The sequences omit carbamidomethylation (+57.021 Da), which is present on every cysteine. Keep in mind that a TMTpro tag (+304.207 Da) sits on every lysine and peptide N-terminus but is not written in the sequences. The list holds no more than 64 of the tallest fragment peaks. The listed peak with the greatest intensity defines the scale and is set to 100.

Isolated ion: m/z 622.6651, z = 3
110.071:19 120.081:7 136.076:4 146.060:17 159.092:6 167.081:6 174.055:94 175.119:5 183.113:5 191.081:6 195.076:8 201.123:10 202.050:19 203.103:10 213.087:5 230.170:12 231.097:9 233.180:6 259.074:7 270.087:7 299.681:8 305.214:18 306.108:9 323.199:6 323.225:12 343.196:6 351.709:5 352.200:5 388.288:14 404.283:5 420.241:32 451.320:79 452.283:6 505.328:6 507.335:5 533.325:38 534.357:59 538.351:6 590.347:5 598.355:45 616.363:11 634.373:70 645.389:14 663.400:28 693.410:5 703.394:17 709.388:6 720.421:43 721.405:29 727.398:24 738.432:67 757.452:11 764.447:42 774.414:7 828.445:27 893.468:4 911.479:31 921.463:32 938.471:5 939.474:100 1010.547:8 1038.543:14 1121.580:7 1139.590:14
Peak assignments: 451.32 -> y(1) +K, 598.36 -> y(2) +M(ox), 299.68 -> y(2) 2+, 727.40 -> y(3) +E, 828.45 -> y(4) +T, 420.24 -> b(1) +D, 533.33 -> b(2) +L, 634.37 -> b(3) +T, 721.41 -> b(4) +S, 939.47 -> b(5) +W(diox), 1038.54 -> b(6) +V, 1139.59 -> b(7) +T, 534.36 -> y(2)-CH4SO, 663.40 -> y(3)-CH4SO, 709.39 -> y(3)-H2O, 764.45 -> y(4)-CH4SO, 616.36 -> b(3)-H2O, 703.39 -> b(4)-H2O, 921.46 -> b(5)-H2O, 1121.58 -> b(7)-H2O, 505.33 -> a(2), 693.41 -> a(4), 911.48 -> a(5), 1010.55 -> a(6), 183.11 -> int(VT-H2O), 201.12 -> int(VT), 203.10 -> int(TE-CO), 213.09 -> int(TE-H2O), 231.10 -> int(TE), 306.11 -> int(SW(diox)), 159.09 -> W immonium, 305.21 -> cleaved tag
Candidates, best first:
- DLTSW(diox)VTEM(ox)K (high, 90%)
Mods: dioxidation on W5 and oxidation on M9 | Formula: C69[13C]14H134N14[15N]4O27S | Precursor error: -0.2 ppm | Bond coverage: 9 of 9 | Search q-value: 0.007 | Observed mass: 1864.973 Da | Order not shown by the fragments: none

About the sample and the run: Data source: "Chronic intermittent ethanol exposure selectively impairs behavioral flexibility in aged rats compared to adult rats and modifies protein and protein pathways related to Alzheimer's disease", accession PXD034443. This one is from Rattus norvegicus. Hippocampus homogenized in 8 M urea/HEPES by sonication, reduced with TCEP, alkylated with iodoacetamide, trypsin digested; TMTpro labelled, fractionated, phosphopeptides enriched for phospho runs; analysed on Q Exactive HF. Recorded for this sample: material: hippocampus; time: young adult (8 weeks old at start); tmt mix: ethanol gavage and water gavage rats; fraction: 9. The protease here was trypsin. The mass spectrometer was Q Exactive HF.